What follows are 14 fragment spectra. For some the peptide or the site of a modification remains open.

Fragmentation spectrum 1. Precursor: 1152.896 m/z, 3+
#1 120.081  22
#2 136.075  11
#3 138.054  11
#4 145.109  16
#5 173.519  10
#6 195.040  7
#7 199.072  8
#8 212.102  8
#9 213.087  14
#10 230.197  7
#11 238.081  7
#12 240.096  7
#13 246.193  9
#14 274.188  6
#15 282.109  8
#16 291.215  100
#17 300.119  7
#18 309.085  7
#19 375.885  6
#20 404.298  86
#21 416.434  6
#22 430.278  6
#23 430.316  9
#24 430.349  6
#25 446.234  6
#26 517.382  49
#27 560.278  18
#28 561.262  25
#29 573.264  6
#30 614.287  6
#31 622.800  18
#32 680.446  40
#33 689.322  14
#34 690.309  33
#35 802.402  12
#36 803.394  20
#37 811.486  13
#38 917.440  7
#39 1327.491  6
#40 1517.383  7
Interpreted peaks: 291.215 [y1+ +K(itraq4)], 404.298 [y2+ +L], 517.382 [y3+ +L], 680.446 [y4+ +Y], 811.486 [y5+ +M], 446.234 [b3+ +(itraq4)-N(deam)SV], 561.262 [b4+ +D], 690.309 [b5+ +E], 803.394 [b6+ +L], 917.440 [b7+ +N], 274.188 [y1-NH3+], 120.081 [Imm-F], 136.075 [Imm-Y], 145.109 [cleaved tag]
Matches:
* (itraq4)-N(deam)SVDELNNNVEAVSQTSSSSFQYMYLLK(itraq4): 70%
* (itraq4)-NSVDELN(deam)NNVEAVSQTSSSSFQYMYLLK(itraq4): 10%
Neutral mass: 3455.666 Da

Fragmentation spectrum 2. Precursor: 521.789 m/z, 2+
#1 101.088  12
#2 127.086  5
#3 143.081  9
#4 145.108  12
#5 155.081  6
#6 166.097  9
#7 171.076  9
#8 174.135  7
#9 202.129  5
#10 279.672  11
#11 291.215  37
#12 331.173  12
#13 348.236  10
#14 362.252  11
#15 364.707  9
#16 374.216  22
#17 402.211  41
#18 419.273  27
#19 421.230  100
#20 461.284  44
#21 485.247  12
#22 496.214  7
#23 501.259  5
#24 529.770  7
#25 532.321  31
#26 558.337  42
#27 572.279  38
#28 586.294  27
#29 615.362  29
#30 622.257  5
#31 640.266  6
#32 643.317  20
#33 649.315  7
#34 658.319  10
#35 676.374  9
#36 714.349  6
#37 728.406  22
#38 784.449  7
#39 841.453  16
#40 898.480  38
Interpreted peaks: 291.215 [y1+ +K(itraq4)], 348.236 [y2+ +G], 461.284 [y3+ +P(ox)], 558.337 [y4+ +P], 279.672 [y4++], 615.362 [y5+ +G], 728.406 [y6+ +P(ox)], 364.707 [y6++], 841.453 [y7+ +P(ox)], 421.230 [y7++], 202.129 [b1+ +(itraq4)-G], 485.247 [b4+ +P(ox)P(ox)G], 174.135 [a1+], 127.086 [int. GP-CO], 143.081 [int. P(ox)G-CO], 155.081 [int. GP], 171.076 [int. P(ox)G], 145.108 [cleaved tag]
Matches:
* (itraq4)-GP(ox)P(ox)GPP(ox)GK(itraq4): 75%
Neutral mass: 1041.563 Da

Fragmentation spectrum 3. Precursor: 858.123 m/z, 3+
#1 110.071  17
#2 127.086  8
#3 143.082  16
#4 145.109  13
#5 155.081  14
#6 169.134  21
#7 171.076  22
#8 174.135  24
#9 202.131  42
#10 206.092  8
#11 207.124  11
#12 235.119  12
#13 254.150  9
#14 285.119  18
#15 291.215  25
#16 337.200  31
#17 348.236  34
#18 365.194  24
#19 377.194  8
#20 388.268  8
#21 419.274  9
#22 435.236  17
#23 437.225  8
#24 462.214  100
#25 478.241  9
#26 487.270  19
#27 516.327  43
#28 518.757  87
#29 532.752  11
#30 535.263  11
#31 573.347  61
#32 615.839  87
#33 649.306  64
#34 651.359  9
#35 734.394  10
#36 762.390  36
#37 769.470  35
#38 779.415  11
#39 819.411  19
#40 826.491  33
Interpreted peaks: 291.215 [y1+ +K(itraq4)], 348.236 [y2+ +G], 419.274 [y3+ +A], 516.327 [y4+ +P], 573.347 [y5+ +G], 769.470 [y7+ +PV], 826.491 [y8+ +G], 615.839 [y12++], 651.359 [y13++ +A], 779.415 [y17++], 202.131 [b1+ +(itraq4)-G], 365.194 [b2+ +Y], 478.241 [b3+ +P(ox)], 535.263 [b4+ +G], 649.306 [b5+ +N], 762.390 [b6+ +I], 819.411 [b7+ +G], 174.135 [a1+], 337.200 [a2+], 734.394 [a6+], 127.086 [int. GP-CO], 143.082 [int. AA], 155.081 [int. GP], 171.076 [int. P(ox)G], 207.124 [int. PH-CO], 235.119 [int. PH], 254.150 [int. GPV], 285.119 [int. P(ox)GN], 110.071 [Imm-H], 145.109 [cleaved tag]
Matches:
* (itraq4)-GYP(ox)GNIGPVGAAGAP(ox)GPHGPVGPAGK(itraq4): 70%
* (itraq4)-GYP(ox)GNIGPVGAAGAPGP(ox)HGPVGPAGK(itraq4): 5%
Neutral mass: 2571.347 Da

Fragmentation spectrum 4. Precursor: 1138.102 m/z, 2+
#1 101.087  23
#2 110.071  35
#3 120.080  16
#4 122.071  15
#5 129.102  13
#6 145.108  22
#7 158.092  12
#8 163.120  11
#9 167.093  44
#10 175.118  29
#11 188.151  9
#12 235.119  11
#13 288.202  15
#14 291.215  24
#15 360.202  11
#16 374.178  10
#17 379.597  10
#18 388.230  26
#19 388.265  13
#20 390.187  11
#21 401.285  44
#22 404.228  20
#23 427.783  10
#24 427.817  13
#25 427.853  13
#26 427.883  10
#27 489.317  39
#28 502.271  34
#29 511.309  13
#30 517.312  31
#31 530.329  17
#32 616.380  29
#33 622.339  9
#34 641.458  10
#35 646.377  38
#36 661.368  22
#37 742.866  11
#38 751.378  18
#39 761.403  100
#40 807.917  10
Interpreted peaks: 175.118 [y1+ +R], 288.202 [y2+ +L], 401.285 [y3+ +I], 530.329 [y4+ +E], 661.368 [y5+ +M], 374.178 [b2+ +(itraq4)-NN(deam)], 646.377 [b3+ +K(itraq4)], 761.403 [b4+ +D], 751.378 [b11++], 807.917 [b12++ +I], 158.092 [y1-NH3+], 742.866 [b11-NH3++], 388.230 [int. N(deam)K(itraq4)], 110.071 [Imm-H], 145.108 [cleaved tag]
Matches:
* (itraq4)-NN(deam)K(itraq4)DSHSLTTNIMEILR: 75%
* (itraq4)-N(deam)NK(itraq4)DSHSLTTNIMEILR: 25%
Neutral mass: 2274.189 Da

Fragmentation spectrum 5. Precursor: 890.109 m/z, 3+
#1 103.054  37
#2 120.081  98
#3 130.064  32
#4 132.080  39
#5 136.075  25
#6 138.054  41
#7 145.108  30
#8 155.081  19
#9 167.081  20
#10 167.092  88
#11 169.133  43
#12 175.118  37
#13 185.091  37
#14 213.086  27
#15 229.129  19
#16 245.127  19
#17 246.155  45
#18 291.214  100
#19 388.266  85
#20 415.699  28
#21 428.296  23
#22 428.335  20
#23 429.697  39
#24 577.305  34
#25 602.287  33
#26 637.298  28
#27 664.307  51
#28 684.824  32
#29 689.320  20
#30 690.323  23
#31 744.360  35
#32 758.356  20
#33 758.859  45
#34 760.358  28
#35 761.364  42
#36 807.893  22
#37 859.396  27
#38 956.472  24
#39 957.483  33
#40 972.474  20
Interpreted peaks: 175.118 [y1+ +R], 246.155 [y2+ +A], 602.287 [y6+], 689.320 [y7+ +S], 760.358 [y8+ +A], 956.472 [y10+ +PV], 664.307 [b4+], 429.697 [b5++ +H(cam)], 229.129 [y2-NH3+], 120.081 [Imm-F], 145.108 [cleaved tag]
Matches:
* (itraq4)-FNEEH(cam)IPDSPFVVPVASPSGDAR: 40%
Neutral mass: 2667.305 Da

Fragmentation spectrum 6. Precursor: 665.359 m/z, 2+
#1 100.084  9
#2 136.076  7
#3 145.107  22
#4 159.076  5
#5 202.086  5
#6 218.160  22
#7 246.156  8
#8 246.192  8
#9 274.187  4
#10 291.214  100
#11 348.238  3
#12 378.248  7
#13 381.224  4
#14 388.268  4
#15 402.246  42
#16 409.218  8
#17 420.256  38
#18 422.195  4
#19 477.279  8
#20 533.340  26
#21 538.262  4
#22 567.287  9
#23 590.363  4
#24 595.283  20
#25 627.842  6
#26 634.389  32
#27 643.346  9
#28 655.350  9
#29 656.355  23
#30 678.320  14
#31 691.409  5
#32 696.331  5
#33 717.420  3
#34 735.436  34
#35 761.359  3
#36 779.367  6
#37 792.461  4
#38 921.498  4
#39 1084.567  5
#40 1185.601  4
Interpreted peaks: 291.214 [y1+ +K(itraq4)], 420.256 [y2+ +E], 533.340 [y3+ +L], 634.389 [y4+ +T], 735.436 [y5+ +T], 921.498 [y6+ +E(cam)], 1084.567 [y7+ +Y], 246.156 [b1+ +(itraq4)-T], 409.218 [b2+ +Y], 595.283 [b3+ +E(cam)], 696.331 [b4+ +T], 274.187 [y1-NH3+], 402.246 [y2-H2O+], 717.420 [y5-H2O+], 678.320 [b4-H2O+], 779.367 [b5-H2O+], 218.160 [a1+], 381.224 [a2+], 567.287 [a3+], 656.355 [prec-H2O++], 136.076 [Imm-Y]
Matches:
* (itraq4)-TYE(cam)TTLEK(itraq4): 75%
Neutral mass: 1328.703 Da

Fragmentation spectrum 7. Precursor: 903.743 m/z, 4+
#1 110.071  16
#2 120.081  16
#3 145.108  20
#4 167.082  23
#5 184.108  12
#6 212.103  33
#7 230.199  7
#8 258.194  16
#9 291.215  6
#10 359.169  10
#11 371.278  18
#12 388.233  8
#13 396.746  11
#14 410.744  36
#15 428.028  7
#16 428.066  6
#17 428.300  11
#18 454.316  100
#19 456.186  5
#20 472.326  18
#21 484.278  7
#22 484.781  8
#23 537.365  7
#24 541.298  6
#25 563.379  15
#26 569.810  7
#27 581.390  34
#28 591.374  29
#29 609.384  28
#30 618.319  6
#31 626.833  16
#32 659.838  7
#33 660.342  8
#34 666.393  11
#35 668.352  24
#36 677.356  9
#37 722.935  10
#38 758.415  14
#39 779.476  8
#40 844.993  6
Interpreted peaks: no ion series assigned
Matches: no confident match
Neutral mass: 3610.943 Da

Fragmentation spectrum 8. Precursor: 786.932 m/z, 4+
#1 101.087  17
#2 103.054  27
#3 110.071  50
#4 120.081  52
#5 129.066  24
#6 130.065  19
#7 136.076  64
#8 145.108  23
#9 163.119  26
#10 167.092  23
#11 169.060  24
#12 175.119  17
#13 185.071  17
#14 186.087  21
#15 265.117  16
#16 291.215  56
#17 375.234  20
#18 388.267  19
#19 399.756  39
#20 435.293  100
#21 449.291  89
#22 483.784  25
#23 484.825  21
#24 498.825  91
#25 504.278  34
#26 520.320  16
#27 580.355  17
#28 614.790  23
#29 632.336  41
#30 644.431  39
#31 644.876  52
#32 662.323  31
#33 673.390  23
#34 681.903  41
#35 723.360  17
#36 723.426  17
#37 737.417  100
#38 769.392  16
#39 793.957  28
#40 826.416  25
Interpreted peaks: no ion series assigned
Matches: unidentified
Neutral mass: 3143.699 Da

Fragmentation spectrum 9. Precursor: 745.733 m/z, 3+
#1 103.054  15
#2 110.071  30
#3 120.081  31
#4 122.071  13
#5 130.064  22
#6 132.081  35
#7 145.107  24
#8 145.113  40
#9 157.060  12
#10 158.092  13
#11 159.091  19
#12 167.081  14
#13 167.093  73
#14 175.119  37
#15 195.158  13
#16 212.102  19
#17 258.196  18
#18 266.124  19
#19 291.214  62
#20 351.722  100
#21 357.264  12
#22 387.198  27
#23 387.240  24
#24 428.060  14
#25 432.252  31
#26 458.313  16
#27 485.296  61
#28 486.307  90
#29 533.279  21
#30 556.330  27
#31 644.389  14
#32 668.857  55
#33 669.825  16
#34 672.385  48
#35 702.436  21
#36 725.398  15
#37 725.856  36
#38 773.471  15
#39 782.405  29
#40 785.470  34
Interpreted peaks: 175.119 [y1+ +R], 387.198 [y3+ +PD], 725.856 [y13++], 782.405 [y14++ +I], 258.196 [b1+ +(itraq4)-L], 357.264 [b2+ +V], 486.307 [b3+ +E], 672.385 [b4+ +W], 785.470 [b5+ +I], 158.092 [y1-NH3+], 458.313 [a3+], 644.389 [a4+], 159.091 [Imm-W]
Matches:
* (itraq4)-LVEWIIVQC(cam)GPD(-h2o)VGRPDR: 35%
Neutral mass: 2234.177 Da

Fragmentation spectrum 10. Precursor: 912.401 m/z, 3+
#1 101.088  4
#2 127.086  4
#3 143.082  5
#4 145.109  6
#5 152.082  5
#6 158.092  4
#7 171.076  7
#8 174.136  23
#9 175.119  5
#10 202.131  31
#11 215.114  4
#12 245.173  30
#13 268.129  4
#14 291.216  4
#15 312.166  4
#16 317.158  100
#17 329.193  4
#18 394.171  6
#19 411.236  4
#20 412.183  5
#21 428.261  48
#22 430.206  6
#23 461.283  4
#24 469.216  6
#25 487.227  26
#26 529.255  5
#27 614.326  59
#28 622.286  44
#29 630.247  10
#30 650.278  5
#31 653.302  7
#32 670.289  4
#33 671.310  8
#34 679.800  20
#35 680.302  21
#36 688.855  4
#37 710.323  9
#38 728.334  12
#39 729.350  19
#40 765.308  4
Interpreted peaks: 175.119 [y1+ +R], 329.193 [y3+ +GP], 428.261 [y4+ +V], 614.326 [y6+ +GE], 729.350 [y7+ +D], 529.255 [y10++ +RGD], 622.286 [y12++ +GE], 679.800 [y13++ +D], 202.131 [b1+ +(itraq4)-G], 317.158 [b2+ +D], 430.206 [b3+ +P(ox)], 487.227 [b4+ +G], 671.310 [b6+ +PS], 728.334 [b7+ +G], 158.092 [y1-NH3+], 312.166 [y3-NH3+], 411.236 [y4-NH3+], 469.216 [b4-H2O+], 653.302 [b6-H2O+], 710.323 [b7-H2O+], 174.136 [a1+], 143.082 [int. P(ox)G-CO], 171.076 [int. P(ox)G], 268.129 [int. P(ox)GP], 412.183 [int. P(ox)GPSG], 145.109 [cleaved tag], 680.302 [y13++ 13C]
Matches:
* (itraq4)-GDP(ox)GPSGPP(ox)GPP(ox)GDDGERGDDGEVGPR: 60%
Neutral mass: 2734.181 Da

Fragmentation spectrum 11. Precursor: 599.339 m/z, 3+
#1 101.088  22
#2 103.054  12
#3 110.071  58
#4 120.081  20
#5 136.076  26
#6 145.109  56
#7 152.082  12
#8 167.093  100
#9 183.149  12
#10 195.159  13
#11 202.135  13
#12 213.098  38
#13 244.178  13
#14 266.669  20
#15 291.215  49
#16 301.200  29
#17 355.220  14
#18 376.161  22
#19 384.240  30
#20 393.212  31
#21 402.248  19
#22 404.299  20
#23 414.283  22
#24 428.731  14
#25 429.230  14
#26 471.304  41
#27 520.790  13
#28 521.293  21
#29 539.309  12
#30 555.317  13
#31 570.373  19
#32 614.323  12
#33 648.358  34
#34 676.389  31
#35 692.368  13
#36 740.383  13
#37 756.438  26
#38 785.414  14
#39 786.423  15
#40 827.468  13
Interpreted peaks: 244.178 [b1+ +(itraq4)-V], 301.200 [b2+ +G], 414.283 [b3+ +L], 110.071 [Imm-H], 145.109 [cleaved tag]
Matches:
* (itraq4)-VGLERLTAEARH(cam)SR: 20%
* (itraq4)-VGLE(cam)RLTAEARHSR: 10%
* (itraq4)-VGLERLTAE(cam)ARHSR: 5%
Neutral mass: 1794.995 Da

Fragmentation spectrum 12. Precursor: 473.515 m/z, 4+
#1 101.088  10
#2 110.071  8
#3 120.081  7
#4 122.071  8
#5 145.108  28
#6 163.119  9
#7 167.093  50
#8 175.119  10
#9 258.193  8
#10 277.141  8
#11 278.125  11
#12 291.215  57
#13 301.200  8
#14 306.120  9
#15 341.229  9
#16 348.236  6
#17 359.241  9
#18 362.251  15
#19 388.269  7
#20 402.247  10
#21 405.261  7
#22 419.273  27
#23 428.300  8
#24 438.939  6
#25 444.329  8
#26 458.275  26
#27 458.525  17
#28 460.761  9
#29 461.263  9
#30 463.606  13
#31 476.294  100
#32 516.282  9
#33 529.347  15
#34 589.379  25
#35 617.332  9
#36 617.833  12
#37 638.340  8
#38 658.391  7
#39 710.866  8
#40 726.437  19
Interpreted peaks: 291.215 [y1+ +K(itraq4)], 362.251 [y2+ +A], 419.273 [y3+ +G], 476.294 [y4+ +G], 589.379 [y5+ +L], 726.437 [y6+ +H], 460.761 [y7++ +H(cam)], 617.332 [y10++ +GQQ], 258.193 [b1+ +(itraq4)-L], 359.241 [b2+ +T], 529.347 [b4+ +IG], 658.391 [b5+ +E], 402.247 [y3-NH3+], 516.282 [y8-NH3++], 341.229 [b2-H2O+], 444.329 [a3+], 110.071 [Imm-H], 145.108 [cleaved tag], 461.263 [y7++ 13C], 617.833 [y10++ 13C]
Matches:
* (itraq4)-LTIGEGQQH(cam)HLGGAK(itraq4): 70%
Neutral mass: 1890.031 Da

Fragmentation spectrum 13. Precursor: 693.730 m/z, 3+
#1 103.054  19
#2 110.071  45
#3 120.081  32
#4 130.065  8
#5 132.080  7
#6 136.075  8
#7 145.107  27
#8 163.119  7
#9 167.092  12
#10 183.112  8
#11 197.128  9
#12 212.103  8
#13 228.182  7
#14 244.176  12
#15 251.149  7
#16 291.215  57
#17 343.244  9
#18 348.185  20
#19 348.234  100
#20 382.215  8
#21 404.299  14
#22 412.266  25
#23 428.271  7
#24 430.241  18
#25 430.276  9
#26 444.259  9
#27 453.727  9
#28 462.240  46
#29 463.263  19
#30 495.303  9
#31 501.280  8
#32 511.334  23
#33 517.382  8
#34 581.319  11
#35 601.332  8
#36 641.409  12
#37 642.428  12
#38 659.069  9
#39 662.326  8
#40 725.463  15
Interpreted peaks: 291.215 [y1+ +K(itraq4)], 348.234 [y2+ +G], 244.176 [b1+ +(itraq4)-V], 343.244 [b2+ +V], 430.276 [b3+ +S], 642.428 [b5+ +VL], 412.266 [b3-H2O+], 511.334 [b4-H2O+], 725.463 [b6-H2O+], 251.149 [int. LH], 110.071 [Imm-H], 145.107 [cleaved tag]
Matches:
* (itraq4)-VVSVLTVLHQDWLN(-nh3)GK(itraq4): 25%
* (itraq4)-VVSVLTVLHQ(-nh3)DWLNGK(itraq4): 15%
Neutral mass: 2078.168 Da

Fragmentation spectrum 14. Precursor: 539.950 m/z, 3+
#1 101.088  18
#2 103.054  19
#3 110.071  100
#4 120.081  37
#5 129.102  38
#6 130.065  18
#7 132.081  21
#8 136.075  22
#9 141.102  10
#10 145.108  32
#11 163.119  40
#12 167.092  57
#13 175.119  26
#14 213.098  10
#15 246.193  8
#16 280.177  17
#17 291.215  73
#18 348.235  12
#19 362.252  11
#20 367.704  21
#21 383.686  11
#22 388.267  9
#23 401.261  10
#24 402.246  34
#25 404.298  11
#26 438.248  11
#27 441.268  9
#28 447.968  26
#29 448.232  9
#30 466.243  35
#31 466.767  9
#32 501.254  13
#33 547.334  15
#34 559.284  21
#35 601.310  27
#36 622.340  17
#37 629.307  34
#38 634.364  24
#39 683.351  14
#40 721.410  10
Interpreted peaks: no ion series assigned
Matches: no confident match
Neutral mass: 1616.828 Da

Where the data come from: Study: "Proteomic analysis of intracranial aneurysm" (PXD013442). The sample originates from Homo sapiens. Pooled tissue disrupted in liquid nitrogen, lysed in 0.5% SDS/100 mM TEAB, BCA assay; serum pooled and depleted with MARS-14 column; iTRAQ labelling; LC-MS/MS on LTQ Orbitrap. Recorded for this sample: material: brain vessel tissue; groups in itraq mix: control and three intracranial aneurysm subgroups (pooled). Peptides were produced with trypsin as the protease. Mass spectrometer LTQ Orbitrap, fragmentation HCD.